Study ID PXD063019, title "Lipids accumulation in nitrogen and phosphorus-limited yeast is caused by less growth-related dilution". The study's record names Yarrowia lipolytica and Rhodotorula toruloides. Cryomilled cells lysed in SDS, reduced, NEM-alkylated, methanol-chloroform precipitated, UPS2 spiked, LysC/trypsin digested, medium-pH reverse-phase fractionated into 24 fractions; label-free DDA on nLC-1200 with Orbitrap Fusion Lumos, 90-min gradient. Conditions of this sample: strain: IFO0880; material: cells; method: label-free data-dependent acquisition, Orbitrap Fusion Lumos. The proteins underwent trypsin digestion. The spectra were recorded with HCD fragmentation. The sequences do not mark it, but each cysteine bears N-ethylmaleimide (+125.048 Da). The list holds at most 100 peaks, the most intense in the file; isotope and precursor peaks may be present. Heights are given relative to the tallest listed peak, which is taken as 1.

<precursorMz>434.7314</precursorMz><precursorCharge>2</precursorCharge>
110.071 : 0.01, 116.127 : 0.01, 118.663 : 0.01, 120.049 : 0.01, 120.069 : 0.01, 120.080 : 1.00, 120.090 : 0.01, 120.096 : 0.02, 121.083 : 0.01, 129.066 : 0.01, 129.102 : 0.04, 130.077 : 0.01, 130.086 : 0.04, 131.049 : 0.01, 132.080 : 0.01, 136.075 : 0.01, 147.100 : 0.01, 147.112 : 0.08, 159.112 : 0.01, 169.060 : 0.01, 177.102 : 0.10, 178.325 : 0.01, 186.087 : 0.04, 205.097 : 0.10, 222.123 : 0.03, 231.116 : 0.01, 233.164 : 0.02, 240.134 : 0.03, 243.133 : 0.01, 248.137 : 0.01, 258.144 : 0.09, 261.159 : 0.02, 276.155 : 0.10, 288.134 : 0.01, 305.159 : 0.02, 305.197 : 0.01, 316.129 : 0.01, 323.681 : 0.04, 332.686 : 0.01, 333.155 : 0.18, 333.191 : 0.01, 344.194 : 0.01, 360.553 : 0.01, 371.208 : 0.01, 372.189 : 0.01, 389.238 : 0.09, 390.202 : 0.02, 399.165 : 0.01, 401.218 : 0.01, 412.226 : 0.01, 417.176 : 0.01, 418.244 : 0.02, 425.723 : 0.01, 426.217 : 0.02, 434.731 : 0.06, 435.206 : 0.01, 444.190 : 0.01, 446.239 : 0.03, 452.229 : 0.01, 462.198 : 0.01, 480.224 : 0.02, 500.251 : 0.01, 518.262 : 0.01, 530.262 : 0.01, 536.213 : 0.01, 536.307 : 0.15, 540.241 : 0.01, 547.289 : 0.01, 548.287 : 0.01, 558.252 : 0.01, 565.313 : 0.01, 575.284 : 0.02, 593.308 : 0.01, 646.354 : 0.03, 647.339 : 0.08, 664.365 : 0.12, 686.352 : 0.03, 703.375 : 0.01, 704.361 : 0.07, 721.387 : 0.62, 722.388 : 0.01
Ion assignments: y1+ +K 147.112, y2+ +E 276.155, y3+ +I 389.238, y4+ +F 536.307, y5+ +Q 664.365, y5++ 332.686, y6+ +G 721.387, b2+ +FG 205.097, b3+ +Q 333.155, b4+ +F 480.224, b5+ +I 593.308, y1-H2O+ 129.102, y1-NH3+ 130.086, y2-H2O+ 258.144, y5-H2O+ 646.354, y5-NH3+ 647.339, y5-H2O++ 323.681, y6-H2O+ 703.375, y6-NH3+ 704.361, b3-NH3+ 316.129, a2+ 177.102, a3+ 305.159, a4+ 452.229, a5+ 565.313, parent-H2O++ 425.723, parent-NH3++ 426.217, parent++ 434.731, internal GQ 186.087, internal FI-CO 233.164, internal IE 243.133, internal FI 261.159, internal FIE-H2O 372.189, internal FIE 390.202, internal GQFI 446.239, internal QFIE 518.262, imm F 120.080, imm F 13C 121.083, y5++ 13C 333.191, y6+ 13C 722.388
Ranking:
1) FGQFIEK - 0.99
PTMs: none
Error: -0.9 ppm
Bonds covered: 6 of 6
Measured neutral mass: 867.448 Da
Order not fixed by the main ion series: none